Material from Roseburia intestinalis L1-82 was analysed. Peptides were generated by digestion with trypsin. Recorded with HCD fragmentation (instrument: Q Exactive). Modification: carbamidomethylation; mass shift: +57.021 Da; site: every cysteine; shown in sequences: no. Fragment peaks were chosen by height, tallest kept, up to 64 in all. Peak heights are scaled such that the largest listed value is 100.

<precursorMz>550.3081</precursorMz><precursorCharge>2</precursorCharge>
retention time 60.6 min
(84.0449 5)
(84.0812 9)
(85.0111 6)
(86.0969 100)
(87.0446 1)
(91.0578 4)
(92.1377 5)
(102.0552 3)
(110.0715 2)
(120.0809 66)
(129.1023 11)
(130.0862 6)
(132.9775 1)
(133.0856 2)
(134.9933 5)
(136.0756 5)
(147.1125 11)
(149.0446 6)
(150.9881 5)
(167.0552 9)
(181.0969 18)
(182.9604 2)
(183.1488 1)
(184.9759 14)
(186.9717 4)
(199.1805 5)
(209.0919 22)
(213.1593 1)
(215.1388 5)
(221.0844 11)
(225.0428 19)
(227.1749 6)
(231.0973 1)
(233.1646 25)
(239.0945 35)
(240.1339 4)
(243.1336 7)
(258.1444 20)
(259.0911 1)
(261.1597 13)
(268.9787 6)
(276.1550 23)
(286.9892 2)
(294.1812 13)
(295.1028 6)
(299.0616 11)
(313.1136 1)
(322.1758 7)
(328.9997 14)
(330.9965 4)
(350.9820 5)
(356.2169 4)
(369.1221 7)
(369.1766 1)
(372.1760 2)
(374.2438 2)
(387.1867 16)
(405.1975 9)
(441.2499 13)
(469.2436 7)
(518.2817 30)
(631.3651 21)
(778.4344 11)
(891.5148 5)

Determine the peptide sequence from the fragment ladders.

The precursor appears at m/z 550.3081 with charge 2+; its neutral mass is 1098.602 Da.

Reading from the C-terminal end, the y series starts at water plus a proton (19.018):
y1 147.1125: +128.0947 = K
y2 276.1550: +129.0425 = E
y3 405.1975: +129.0425 = E
y4 518.2817: +113.0842 = L/I
y5 631.3651: +113.0834 = L/I
y6 778.4344: +147.0693 = F
y7 891.5148: +113.0804 = L/I
Taking the last y ion from MH+ leaves 208.09 = maybe A + H; order not shown

We read the b series from the N-terminus, starting from a proton (1.007):
b2 209.0919: +208.0846 = maybe A + H; order not shown
b3 322.1758: +113.0839 = L/I
b4 469.2436: +147.0678 = F

So far the sequence reads (208.0846 Da)LFLLEEK, with masses in place of the unread parts. L = Leu or Ile.

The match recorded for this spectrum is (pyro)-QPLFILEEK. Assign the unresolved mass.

208.0846: (pyro)-QP, 208.085 by calculation
The peptide's calculated mass is 1098.596 Da.

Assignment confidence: very high, 99%
Interpreted peaks:
147.1125  y1
276.1550  y2
405.1975  y3
518.2817  y4
631.3651  y5
778.4344  y6
891.5148  y7
209.0919  b2
322.1758  b3
469.2436  b4
129.1023  y1-H2O
130.0862  y1-NH3
258.1444  y2-H2O
387.1867  y3-H2O
84.0449  a1
181.0969  a2
294.1812  a3
441.2499  a4
199.1805  internal-IL-CO
215.1388  internal-LE-CO
227.1749  internal-IL
231.0973  internal-EE-CO
233.1646  internal-LF-CO
243.1336  internal-LE
259.0911  internal-EE
261.1597  internal-LF
356.2169  internal-ILE
372.1760  internal-LEE
374.2438  internal-LFI
84.0812  imm K-NH3
86.0969  imm L/I
102.0552  imm E
120.0809  imm F